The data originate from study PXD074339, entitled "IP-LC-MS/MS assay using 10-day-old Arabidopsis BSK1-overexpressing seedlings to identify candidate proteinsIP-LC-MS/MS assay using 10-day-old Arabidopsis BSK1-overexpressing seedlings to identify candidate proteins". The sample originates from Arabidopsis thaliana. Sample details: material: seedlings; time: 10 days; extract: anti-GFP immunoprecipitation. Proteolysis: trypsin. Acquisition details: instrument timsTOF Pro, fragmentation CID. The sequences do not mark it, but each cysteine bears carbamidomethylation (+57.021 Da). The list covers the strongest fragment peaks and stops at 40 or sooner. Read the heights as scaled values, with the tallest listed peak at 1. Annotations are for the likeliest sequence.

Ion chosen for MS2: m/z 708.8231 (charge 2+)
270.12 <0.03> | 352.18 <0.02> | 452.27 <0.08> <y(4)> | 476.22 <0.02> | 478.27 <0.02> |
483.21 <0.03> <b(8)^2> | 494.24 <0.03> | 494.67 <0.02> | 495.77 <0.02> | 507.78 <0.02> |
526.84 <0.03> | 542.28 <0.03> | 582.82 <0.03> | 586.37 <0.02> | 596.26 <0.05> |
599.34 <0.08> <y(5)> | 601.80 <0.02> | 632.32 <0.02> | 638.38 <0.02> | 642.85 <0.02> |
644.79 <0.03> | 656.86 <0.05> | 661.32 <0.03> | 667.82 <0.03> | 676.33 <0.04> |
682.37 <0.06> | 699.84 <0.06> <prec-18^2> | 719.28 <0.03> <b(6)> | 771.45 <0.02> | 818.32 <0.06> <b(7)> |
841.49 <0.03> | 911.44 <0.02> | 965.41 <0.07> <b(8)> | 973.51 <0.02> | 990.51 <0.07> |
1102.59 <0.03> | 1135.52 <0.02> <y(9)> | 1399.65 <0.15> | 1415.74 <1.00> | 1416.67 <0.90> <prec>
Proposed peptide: HGSCNYVFPAHK (prob. 90%)
Modified residues: only the fixed ones
Chemical formula: C63H89N19O17S
Precursor mass error: -6.2 ppm
Matched intensity: 39%
Cleavages seen: 4 of 11
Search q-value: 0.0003
Order not fixed by the main ion series: H1-S3, C4-Y6, P9-K12